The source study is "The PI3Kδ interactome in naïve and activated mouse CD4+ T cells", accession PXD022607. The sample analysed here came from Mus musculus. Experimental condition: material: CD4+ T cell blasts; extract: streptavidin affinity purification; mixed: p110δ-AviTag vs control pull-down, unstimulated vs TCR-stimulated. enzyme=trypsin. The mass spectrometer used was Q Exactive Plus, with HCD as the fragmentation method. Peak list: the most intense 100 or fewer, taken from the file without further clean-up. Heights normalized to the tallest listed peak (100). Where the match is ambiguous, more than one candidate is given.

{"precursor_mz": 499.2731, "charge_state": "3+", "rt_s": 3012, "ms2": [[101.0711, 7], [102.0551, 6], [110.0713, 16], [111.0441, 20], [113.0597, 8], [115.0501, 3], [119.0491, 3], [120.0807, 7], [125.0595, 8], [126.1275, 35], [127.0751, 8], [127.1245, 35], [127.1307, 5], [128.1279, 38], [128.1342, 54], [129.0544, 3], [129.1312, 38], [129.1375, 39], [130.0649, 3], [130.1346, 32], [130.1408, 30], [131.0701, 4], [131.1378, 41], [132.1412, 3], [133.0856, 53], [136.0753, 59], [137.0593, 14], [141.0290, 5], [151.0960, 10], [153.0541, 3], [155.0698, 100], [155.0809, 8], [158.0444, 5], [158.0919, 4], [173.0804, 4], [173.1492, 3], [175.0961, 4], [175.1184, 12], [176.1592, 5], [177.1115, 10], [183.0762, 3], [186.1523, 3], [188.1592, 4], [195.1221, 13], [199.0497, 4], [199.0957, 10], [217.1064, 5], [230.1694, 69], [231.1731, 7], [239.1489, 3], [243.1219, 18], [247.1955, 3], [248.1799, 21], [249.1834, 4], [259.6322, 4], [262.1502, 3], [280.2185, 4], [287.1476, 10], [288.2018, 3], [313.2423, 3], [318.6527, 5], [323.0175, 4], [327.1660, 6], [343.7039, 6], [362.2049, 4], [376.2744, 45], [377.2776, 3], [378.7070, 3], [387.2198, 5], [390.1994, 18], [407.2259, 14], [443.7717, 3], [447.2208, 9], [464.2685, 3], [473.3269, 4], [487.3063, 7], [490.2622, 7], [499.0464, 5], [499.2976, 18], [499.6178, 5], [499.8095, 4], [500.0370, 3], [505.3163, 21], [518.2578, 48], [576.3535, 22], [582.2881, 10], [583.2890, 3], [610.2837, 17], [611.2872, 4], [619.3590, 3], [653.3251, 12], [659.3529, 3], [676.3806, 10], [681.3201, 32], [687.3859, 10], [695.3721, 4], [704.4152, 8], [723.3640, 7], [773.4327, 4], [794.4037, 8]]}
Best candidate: (+229.16)-C(+57.02)GYLPGNEK(+229.16) (0.90)
Formula: C60[13C]8H108N14[15N]2O19S
Theoretical neutral mass: 1494.7906 Da
Error: +4.6 ppm
Backbone bonds with an ion: 8 of 8
Protein: Proteasome activator complex subunit 2 (Psme2, P97372)
Species: Mus musculus
Precursor neutral mass: 1494.797 Da
Ions assigned:
102.0551,imm. E
126.1275,reporter ion
127.1245,reporter ion
127.1307,reporter ion
128.1279,reporter ion
128.1342,reporter ion
129.1312,reporter ion
129.1375,reporter ion
130.1346,reporter ion
130.1408,reporter ion
131.1378,reporter ion
132.1412,reporter ion 13C
136.0753,imm. Y
230.1694,tag ion
231.1731,tag ion 13C
362.2049,a1
376.2744,y1
377.2776,y1 13C
378.7070,y5-NH3 2+
387.2198,y5 2+
390.1994,b1
447.2208,b2
487.3063,y2-H2O
505.3163,y2
582.2881,a3
583.2890,a3 13C
610.2837,b3
611.2872,b3 13C
619.3590,y3
659.3529,y4-NH3
676.3806,y4
695.3721,a4
723.3640,b4
773.4327,y5